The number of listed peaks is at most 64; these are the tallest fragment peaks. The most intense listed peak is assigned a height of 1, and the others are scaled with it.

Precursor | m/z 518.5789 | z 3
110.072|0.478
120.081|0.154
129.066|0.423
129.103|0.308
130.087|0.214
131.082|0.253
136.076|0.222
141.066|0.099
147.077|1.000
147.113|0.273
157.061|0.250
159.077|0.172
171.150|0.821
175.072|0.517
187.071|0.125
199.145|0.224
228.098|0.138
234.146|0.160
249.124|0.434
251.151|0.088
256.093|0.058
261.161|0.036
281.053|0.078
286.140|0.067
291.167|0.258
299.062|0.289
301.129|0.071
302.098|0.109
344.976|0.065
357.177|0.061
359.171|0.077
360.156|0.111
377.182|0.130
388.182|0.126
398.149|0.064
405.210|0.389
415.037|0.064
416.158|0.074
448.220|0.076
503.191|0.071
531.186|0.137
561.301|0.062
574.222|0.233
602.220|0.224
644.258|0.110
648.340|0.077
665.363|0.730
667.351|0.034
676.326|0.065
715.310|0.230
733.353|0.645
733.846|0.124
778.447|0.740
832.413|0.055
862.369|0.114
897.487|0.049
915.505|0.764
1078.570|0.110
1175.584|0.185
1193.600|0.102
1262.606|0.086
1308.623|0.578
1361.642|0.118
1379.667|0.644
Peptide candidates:
1) SSADS[Formyl]YHLFINGSK | 90%
PTMs: formylation on S5
Calculated monoisotopic mass: 1552.7158 Da
Intensity explained: 67%
Bond coverage: 12 of 13
Species: Sordaria macrospora
Assigned peaks: 110.072 is immonium H; 120.081 is immonium F; 129.103 is y1-18; 130.087 is y1-17; 131.082 is SA-28 internal; 136.076 is immonium Y; 141.066 is SA-18 internal; 147.077 is a2; 147.113 is y1; 157.061 is b2-18; 159.077 is SA internal; 175.072 is b2; 187.071 is AD internal; 228.098 is b3-18; 234.146 is y2; 251.151 is HL internal; 261.161 is LF internal; 291.167 is y3; 301.129 is YH internal; 302.098 is ADS[Formyl] internal; 388.182 is y4-17; 398.149 is S[Formyl]YH-18 internal; 405.210 is y4; 416.158 is S[Formyl]YH internal; 531.186 is DS[Formyl]YH internal; 648.340 is y6-17; 665.363 is y6; 733.846 is y13(2+); 778.447 is y7; 915.505 is y8; 1078.570 is y9; 1175.584 is y10-18; 1193.600 is y10; 1308.623 is y11; 1361.642 is y12-18; 1379.667 is y12

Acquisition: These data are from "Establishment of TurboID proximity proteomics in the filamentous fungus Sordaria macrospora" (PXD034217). The sample comes from Sordaria macrospora. Conditions of this sample: material: mycelium; medium: Sordaria Westergaard's medium with 50 nM biotin and 40 mg/L arginine; time: 4 days growth; treatment: biotin boost 10 µM, 30 min; extract: biotin affinity purification (Strep-Tactin). Proteins were proteolysed with trypsin. The peptides were measured on Q Exactive HF. Charge deconvolution was applied to those fragments whose charge was readable.